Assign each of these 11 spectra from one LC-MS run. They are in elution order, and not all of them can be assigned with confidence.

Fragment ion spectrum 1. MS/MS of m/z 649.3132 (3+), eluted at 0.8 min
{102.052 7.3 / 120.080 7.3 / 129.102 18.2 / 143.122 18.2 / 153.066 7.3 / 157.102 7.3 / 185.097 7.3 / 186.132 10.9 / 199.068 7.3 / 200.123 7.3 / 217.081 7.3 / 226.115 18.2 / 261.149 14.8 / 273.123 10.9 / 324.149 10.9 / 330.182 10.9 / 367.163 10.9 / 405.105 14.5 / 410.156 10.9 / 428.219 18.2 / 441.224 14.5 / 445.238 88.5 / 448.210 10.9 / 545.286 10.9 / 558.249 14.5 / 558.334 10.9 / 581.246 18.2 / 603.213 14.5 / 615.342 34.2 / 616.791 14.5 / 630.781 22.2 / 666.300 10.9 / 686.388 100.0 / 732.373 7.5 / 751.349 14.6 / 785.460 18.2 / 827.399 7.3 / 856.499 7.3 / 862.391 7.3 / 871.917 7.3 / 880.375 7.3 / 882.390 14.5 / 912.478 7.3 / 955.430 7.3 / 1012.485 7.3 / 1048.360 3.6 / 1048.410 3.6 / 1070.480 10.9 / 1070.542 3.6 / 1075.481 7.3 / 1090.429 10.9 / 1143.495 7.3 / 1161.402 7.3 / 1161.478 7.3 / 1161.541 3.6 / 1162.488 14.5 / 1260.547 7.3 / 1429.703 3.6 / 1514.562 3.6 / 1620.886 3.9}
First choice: GKDEC(cam)GIESNAVAGLPSNK
Certainty: highly likely
Mass error: -1.7 ppm
Assigned peaks: 129.102 (y1-18), 217.081 (int ES), 330.182 (y3-18), 405.105 (int DEC(cam)), 428.219 (y4-17), 445.238 (y4), 558.334 (y5), 581.246 (b11^2+), 615.342 (y6), 630.781 (b12^2+), 666.300 (b13^2+), 686.388 (y7), 751.349 (b15^2+), 785.460 (y8), 856.499 (y9), 871.917 (y17-18^2+), 1090.429 (b10), 1143.495 (b11-18), 1161.478 (b11), 1260.547 (b12)

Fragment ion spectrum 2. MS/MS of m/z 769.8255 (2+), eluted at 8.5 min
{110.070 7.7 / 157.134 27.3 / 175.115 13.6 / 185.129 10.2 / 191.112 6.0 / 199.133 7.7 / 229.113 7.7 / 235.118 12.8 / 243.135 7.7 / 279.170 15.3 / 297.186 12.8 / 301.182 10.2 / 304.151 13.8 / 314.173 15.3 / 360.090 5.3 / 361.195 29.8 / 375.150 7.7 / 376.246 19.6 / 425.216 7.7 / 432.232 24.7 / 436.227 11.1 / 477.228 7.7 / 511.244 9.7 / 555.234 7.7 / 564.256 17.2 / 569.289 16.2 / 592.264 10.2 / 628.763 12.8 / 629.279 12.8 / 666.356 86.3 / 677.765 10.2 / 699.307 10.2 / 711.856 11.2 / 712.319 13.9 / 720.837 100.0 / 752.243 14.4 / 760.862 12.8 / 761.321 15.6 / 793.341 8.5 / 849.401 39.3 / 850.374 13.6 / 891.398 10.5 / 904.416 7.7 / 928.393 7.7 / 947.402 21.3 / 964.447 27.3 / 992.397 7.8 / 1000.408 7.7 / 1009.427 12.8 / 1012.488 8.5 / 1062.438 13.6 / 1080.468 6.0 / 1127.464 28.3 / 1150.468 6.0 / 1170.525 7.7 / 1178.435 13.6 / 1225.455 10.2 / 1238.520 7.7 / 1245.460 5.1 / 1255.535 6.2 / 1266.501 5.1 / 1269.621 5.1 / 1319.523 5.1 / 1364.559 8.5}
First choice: ALEYDNS(ph)PHAWR
Certainty: almost certain
Mass error: +0.9 ppm
Assigned peaks: 110.070 (imm H), 157.134 (a2), 185.129 (b2), 235.118 (int PH), 243.135 (int LE), 314.173 (b3), 361.195 (y2), 425.216 (y7-98^2+), 432.232 (y3), 477.228 (b4), 564.256 (y9-98^2+), 569.289 (y4), 592.264 (b5), 666.356 (y5), 677.765 (y10^2+), 720.837 (precursor-98^2+), 761.321 (precursor-17^2+), 849.401 (y7-98), 947.402 (y7), 964.447 (y8-98), 1009.427 (b9-98), 1080.468 (b10-98), 1178.435 (b10), 1225.455 (y9)

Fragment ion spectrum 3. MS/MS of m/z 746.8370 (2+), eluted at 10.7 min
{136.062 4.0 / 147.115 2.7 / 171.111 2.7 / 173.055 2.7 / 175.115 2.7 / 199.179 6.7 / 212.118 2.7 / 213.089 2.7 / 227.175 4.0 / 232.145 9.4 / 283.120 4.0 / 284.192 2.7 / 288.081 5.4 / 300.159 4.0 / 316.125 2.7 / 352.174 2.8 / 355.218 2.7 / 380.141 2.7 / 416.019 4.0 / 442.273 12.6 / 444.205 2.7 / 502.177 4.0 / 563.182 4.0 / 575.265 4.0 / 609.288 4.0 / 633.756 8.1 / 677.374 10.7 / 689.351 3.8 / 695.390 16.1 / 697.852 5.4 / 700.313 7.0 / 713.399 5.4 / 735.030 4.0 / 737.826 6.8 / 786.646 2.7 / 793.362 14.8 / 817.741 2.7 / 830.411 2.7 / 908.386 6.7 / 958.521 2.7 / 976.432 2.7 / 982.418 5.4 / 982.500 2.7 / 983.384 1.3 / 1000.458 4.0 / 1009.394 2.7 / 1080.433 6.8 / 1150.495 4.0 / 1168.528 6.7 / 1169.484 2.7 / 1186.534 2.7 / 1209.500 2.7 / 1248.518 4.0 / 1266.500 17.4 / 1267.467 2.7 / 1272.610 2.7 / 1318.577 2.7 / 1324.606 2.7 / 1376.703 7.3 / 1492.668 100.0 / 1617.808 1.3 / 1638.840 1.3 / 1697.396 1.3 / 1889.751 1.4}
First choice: ILGEGDDPSS(ph)PIGR
Certainty: highly likely
Other possibilities: ILGEGDDPS(ph)SPIGR - less likely
Same sequence; the site is what is uncertain.
Mass error: -0.8 ppm
Assigned peaks, taking the likeliest candidate: 199.179 (a2), 227.175 (b2), 232.145 (y2), 284.192 (b3), 288.081 (int GDD), 442.273 (y4), 609.288 (y5), 633.756 (y12^2+), 695.390 (y7-98), 697.852 (precursor-98^2+), 700.313 (b7), 737.826 (precursor-18^2+), 793.362 (y7), 908.386 (y8), 1080.433 (y10), 1168.528 (y12-98), 1209.500 (y11), 1266.500 (y12), 1318.577 (b13), 1492.668 (precursor)

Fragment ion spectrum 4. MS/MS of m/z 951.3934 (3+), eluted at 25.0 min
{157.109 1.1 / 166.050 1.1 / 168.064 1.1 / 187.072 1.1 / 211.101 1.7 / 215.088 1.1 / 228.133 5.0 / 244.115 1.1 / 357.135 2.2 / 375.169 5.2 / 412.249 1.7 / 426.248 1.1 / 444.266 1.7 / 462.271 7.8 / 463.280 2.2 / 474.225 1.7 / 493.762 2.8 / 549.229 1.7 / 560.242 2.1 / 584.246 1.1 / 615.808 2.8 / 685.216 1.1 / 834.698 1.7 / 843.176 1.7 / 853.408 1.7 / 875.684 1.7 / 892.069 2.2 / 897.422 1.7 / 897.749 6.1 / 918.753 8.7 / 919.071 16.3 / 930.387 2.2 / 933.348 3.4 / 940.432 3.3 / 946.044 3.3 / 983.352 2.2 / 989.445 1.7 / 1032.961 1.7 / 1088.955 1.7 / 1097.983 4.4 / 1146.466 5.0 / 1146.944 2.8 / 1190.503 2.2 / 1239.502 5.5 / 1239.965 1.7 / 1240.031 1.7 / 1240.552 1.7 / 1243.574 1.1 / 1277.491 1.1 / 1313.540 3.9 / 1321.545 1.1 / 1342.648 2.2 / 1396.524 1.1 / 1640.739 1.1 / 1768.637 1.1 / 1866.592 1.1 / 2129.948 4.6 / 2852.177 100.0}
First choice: LNM(ox)WSYGDVES(ph)DEEDTPRRPM(ox)GR
Certainty: less likely
Other possibilities: LNM(ox)WS(ph)YGDVESDEEDTPRRPM(ox)GR - less likely; LNM(ox)WSY(ph)GDVESDEEDTPRRPM(ox)GR - less likely
Same sequence; the site is what is uncertain.
Assigned peaks, taking the likeliest candidate: 157.109 (y1-18), 228.133 (b2), 375.169 (b3), 493.762 (y8^2+), 615.808 (y10^2+), 875.684 (y21^3+), 1146.466 (y19^2+), 1190.503 (y20-98^2+), 1239.502 (y20^2+), 2852.177 (precursor)

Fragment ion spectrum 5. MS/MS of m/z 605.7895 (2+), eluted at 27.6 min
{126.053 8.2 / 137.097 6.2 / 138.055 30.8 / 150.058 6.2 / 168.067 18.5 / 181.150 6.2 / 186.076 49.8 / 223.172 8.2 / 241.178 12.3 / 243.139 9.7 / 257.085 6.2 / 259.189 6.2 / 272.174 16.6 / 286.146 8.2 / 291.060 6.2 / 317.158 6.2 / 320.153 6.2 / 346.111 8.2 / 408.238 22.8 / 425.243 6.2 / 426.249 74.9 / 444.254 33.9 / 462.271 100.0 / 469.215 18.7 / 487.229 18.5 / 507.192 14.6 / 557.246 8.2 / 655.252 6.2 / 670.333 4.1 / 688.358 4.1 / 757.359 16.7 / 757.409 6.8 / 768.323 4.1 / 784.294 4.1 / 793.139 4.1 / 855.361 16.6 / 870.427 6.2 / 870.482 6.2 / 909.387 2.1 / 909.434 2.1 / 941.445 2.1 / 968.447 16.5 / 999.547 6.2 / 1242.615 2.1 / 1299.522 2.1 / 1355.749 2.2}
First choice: IEISLSES(ph)PR
Certainty: more likely than not
Other possibilities: IEISLS(ph)ESPR - less likely; IEIS(ph)LSESPR - less likely
Same sequence; the site is what is uncertain.
Assigned peaks, taking the likeliest candidate: 243.139 (b2), 272.174 (y2), 425.243 (b4-18), 655.252 (y5), 768.323 (y6), 855.361 (y7), 870.482 (y8-98), 968.447 (y8)

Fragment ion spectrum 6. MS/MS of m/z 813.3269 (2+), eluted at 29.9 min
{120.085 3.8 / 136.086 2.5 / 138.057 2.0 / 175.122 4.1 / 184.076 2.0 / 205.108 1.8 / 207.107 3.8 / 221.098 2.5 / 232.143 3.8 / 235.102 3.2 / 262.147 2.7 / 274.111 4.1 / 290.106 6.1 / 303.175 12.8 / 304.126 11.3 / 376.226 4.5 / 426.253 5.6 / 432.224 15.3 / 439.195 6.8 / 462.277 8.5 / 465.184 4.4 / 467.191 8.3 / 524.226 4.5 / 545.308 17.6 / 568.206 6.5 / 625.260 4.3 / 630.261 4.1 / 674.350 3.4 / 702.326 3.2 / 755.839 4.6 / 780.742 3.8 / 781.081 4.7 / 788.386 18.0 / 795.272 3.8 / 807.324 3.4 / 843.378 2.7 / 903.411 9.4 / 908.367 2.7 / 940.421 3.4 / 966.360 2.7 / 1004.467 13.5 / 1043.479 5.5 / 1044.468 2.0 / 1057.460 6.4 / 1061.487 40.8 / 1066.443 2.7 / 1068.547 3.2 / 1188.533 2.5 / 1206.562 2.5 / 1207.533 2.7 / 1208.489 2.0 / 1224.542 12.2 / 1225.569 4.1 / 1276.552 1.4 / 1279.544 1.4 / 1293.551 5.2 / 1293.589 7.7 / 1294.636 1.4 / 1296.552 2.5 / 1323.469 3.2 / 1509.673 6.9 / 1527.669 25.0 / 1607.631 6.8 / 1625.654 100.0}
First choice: SFS(ph)YGTDNELEAGR
Certainty: more likely than not
Other possibilities: S(ph)FSYGTDNELEAGR - less likely
Same sequence; the site is what is uncertain.
Assigned peaks, taking the likeliest candidate: 175.122 (y1), 232.143 (y2), 303.175 (y3), 304.126 (b3-98), 432.224 (y4), 467.191 (b4-98), 545.308 (y5), 625.260 (b6-98), 674.350 (y6), 788.386 (y7), 903.411 (y8), 1004.467 (y9), 1043.479 (y10-18), 1044.468 (y10-17), 1061.487 (y10), 1206.562 (y11-18), 1207.533 (y11-17), 1224.542 (y11), 1293.589 (y12-98), 1296.552 (b12-98), 1323.469 (b11), 1625.654 (precursor)

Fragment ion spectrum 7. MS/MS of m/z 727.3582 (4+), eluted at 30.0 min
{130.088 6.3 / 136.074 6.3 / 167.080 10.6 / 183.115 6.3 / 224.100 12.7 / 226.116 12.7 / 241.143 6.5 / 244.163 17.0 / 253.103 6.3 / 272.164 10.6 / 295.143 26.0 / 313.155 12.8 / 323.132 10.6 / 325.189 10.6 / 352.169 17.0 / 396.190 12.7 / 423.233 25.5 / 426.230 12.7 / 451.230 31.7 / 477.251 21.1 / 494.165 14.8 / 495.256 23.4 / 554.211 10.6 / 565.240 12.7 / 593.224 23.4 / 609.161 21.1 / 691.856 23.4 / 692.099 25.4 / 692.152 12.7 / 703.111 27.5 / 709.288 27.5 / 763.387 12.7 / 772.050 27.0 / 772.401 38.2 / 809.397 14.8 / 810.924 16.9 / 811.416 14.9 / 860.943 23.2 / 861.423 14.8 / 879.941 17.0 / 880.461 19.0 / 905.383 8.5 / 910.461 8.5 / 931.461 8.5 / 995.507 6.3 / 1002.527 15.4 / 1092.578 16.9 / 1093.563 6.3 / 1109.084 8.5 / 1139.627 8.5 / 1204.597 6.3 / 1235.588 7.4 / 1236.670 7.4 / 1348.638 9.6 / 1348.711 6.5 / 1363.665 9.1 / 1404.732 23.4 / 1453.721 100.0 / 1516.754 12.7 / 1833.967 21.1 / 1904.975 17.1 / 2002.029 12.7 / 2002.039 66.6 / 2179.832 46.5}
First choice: TS(ph)PQVPSQPAISNRPQLDTAHDELPK
Certainty: more likely than not
Other possibilities: T(ph)SPQVPSQPAISNRPQLDTAHDELPK - less likely
Same sequence; the site is what is uncertain.
Assigned peaks, taking the likeliest candidate: 130.088 (y1-17), 244.163 (y2), 325.189 (int PQV), 396.190 (b4-98), 494.165 (b4), 495.256 (b5-98), 565.240 (a5), 593.224 (b5), 772.050 (y21^3+), 860.943 (y15^2+), 905.383 (b8), 910.461 (y8), 1109.084 (y20^2+), 1363.665 (y12), 1833.967 (y16), 1904.975 (y17), 2002.039 (y18)

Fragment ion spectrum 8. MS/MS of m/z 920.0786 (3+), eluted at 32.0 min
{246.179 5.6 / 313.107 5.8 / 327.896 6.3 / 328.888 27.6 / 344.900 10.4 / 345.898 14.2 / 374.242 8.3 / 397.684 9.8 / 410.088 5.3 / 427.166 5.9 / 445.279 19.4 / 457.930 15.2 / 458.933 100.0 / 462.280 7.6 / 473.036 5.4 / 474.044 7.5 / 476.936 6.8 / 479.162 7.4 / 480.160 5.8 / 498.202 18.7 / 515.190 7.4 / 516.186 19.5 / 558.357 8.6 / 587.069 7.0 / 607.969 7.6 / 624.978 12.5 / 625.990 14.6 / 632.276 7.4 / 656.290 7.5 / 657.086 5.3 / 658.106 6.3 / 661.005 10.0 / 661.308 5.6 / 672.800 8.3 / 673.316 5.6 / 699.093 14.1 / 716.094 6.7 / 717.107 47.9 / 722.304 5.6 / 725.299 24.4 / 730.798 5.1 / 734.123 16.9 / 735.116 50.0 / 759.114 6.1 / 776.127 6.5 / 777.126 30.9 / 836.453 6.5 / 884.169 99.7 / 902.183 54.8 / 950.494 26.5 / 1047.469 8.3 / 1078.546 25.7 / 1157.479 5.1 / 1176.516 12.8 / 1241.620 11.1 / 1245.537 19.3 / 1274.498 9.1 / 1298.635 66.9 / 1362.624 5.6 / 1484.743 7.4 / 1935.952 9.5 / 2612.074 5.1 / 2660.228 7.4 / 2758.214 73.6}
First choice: HAM(ox)AASAS(ph)PPQESVGYQNDYIAQVK
Certainty: highly likely
Mass error: +1.2 ppm
Assigned peaks: 246.179 (y2), 374.242 (y3), 445.279 (y4), 558.357 (y5), 632.276 (b13-98^2+), 656.290 (b7), 725.299 (b8-98), 730.798 (b14^2+), 836.453 (y7), 950.494 (y8), 1047.469 (b11-98), 1078.546 (y9), 1157.479 (b21^2+), 1176.516 (b12-98), 1241.620 (y10), 1274.498 (b12), 1298.635 (y11), 1362.624 (b14-98), 1484.743 (y13), 1935.952 (y17), 2612.074 (b24), 2758.214 (precursor)

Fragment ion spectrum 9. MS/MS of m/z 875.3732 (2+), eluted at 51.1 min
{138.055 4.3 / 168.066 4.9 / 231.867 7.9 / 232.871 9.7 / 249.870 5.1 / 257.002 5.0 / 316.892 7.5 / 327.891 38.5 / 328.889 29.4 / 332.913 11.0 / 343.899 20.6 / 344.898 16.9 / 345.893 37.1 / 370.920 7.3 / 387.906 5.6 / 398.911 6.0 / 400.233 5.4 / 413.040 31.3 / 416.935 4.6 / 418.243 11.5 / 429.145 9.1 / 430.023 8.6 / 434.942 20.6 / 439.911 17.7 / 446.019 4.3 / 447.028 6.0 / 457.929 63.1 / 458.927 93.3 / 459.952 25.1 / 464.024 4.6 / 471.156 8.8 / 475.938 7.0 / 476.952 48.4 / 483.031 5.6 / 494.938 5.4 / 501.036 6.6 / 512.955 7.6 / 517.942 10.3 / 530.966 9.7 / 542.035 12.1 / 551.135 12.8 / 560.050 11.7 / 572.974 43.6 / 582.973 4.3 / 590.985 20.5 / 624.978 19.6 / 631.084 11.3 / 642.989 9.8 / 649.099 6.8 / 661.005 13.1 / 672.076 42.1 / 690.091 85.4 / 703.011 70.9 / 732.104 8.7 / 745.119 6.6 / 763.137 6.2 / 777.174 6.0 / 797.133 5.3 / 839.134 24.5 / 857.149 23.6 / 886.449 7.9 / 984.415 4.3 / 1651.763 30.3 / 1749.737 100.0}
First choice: SEFTDSVFEHS(ph)GSLK
Certainty: less likely
Other possibilities: SEFTDSVFEHSGS(ph)LK - less likely; S(ph)EFTDSVFEHSGSLK - less likely
Same sequence; the site is what is uncertain.
Assigned peaks, taking the likeliest candidate: 886.449 (y8-98), 984.415 (y8), 1749.737 (precursor)

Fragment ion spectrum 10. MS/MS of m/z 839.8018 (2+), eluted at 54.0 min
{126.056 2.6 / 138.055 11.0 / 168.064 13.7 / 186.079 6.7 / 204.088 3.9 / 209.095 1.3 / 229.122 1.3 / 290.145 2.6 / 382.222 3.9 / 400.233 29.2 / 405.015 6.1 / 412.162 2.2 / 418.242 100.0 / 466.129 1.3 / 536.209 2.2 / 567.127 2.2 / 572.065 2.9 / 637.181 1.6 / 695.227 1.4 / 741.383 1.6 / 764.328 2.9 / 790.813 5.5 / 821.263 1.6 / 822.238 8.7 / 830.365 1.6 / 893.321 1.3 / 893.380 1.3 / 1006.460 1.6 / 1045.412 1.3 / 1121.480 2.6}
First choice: M(ox)GGS(ph)EDLEEVMDDR
Certainty: highly likely
Mass error: -0.5 ppm
Assigned peaks: 290.145 (y2), 536.209 (y4), 764.328 (y6), 790.813 (precursor-98^2+), 893.380 (y7), 1006.460 (y8), 1045.412 (b10-98), 1121.480 (y9)

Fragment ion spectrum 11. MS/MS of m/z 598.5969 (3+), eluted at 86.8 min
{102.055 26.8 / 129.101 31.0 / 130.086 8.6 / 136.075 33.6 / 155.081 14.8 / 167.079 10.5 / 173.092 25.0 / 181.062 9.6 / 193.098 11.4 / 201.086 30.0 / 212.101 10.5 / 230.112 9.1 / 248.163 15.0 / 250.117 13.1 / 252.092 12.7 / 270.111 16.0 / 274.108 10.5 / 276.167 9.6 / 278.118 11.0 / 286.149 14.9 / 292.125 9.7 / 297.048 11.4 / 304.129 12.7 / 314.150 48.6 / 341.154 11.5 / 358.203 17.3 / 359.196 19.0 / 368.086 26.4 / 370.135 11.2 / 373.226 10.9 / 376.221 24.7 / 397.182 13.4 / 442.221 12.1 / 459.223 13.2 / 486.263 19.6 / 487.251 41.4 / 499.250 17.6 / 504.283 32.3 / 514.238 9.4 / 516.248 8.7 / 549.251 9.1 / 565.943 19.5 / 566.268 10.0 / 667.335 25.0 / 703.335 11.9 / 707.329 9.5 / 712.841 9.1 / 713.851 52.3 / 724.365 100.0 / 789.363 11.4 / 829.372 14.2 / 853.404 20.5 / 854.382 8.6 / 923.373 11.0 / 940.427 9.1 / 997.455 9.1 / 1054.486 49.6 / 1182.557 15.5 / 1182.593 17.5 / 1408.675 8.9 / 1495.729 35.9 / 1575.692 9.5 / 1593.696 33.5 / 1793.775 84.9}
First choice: AES(ph)PFKGGSEGYQQTK
Certainty: almost certain
Mass error: +1.1 ppm
Assigned peaks: 102.055 (imm E), 129.101 (y1-18), 130.086 (y1-17), 136.075 (imm Y), 173.092 (a2), 201.086 (b2), 212.101 (int QT-18), 230.112 (int QT), 248.163 (y2), 270.111 (b3-98), 297.048 (int ES(ph)), 358.203 (y3-18), 359.196 (y3-17), 368.086 (b3), 373.226 (int PFK), 376.221 (y3), 486.263 (y4-18), 487.251 (y4-17), 504.283 (y4), 514.238 (b5-98), 565.943 (precursor-98^3+), 667.335 (y5), 707.329 (y6-17), 713.851 (y13^2+), 724.365 (y6), 853.404 (y7), 923.373 (b9-18), 940.427 (y8), 997.455 (y9), 1054.486 (y10), 1182.557 (y11), 1408.675 (y13-18), 1495.729 (y14-98), 1575.692 (y14-18), 1593.696 (y14), 1793.775 (precursor)

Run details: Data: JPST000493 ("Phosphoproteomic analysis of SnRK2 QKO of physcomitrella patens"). Recorded for this sample: organism: Physcomitrella patens. The proteins had been digested by trypsin. Instrument for these spectra: TripleTOF 5600.